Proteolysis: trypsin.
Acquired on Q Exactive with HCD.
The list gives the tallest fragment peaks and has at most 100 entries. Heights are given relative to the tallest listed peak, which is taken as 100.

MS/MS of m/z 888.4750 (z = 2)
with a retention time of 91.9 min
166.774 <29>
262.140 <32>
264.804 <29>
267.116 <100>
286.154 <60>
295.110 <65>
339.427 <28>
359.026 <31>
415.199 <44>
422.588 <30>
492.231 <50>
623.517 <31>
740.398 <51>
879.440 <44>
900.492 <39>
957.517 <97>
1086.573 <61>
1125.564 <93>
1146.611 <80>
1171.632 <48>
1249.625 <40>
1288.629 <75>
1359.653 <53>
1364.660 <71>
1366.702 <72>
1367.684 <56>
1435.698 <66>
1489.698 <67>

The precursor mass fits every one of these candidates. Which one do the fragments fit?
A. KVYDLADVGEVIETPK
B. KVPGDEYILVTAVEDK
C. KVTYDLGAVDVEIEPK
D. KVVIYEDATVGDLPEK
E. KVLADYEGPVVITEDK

E, i.e. KVLADYEGPVVITEDK.

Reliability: confident
Fragment ions: 262.140 is y2; 492.231 is y4; 900.492 is y8; 957.517 is y9; 1086.573 is y10; 1171.632 is b11; 1249.625 is y11; 1364.660 is y12; 1435.698 is y13